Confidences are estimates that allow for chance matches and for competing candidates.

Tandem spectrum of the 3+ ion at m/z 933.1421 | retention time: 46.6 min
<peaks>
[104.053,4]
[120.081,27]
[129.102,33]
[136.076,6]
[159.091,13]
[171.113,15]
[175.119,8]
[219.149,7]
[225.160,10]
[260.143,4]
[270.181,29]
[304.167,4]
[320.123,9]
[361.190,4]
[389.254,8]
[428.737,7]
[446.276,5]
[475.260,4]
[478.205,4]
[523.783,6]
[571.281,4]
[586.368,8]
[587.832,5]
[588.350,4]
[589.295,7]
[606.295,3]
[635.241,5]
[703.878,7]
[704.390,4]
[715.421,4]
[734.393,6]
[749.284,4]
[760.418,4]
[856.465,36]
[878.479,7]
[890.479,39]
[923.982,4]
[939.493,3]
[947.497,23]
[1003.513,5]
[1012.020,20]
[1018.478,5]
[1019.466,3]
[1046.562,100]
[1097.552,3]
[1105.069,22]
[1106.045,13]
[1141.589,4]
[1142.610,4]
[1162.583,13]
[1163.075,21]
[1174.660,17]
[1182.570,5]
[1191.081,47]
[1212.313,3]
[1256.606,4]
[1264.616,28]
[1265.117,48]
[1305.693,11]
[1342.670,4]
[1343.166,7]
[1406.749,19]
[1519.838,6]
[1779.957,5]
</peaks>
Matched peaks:
* 175.119 = y1
* 586.368 = y5
* 715.421 = y6
* 878.479 = y7
* 475.260 = y8++
* 1046.562 = y9
* 523.783 = y9++
* 1174.660 = y10
* 587.832 = y10++
* 1305.693 = y11
* 1406.749 = y12
* 703.878 = y12++
* 1519.838 = y13
* 760.418 = y13++
* 1779.957 = y15
* 890.479 = y15++
* 947.497 = y16++
* 1012.020 = y17++
* 1105.069 = y18++
* 1162.583 = y19++
* 1191.081 = y20++
* 1264.616 = y21++
* 1342.670 = y23++
* 171.113 = b2
* 270.181 = b3
* 589.295 = b6
* 1018.478 = b9
* 1003.513 = y17-NH3++
* 1182.570 = y20-NH3++
* 571.281 = b6-H2O
* 260.143 = internal-MK
* 304.167 = internal-GVF
* 320.123 = internal-FGD
* 361.190 = internal-TMK
* 606.295 = internal-PYLTM
* 734.393 = internal-PYLTMK
* 104.053 = immonium M
* 120.081 = immonium F
* 136.076 = immonium Y
* 159.091 = immonium W
* 1163.075 = y19++ M+1
* 1265.117 = y21++ M+1
* 1343.166 = y23++ M+1
Best candidate: LGVFGDWENPYLTMKPAYEANILR
Estimated confidence: 99%
Modifications: none; Molecular formula: C130H193N31O36S; Calculated mass: 2796.3945 Da; Intensity explained: 79%; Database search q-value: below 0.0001; From protein: Isoleucine--tRNA ligase (ileS, B2UM84); Location: 146-169; Organism: Akkermansia muciniphila

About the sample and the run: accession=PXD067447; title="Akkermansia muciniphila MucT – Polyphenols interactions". Taxon: Akkermansia muciniphila ATCC BAA-835. Recorded for this sample: strain: MucT (ATCC BAA-835); material: cells; medium: basal medium; treatment: vehicle control; time: 12 h. Proteins were subjected to digestion with trypsin. Fragmentation was carried out by HCD, with Orbitrap Exploris 480 as the instrument.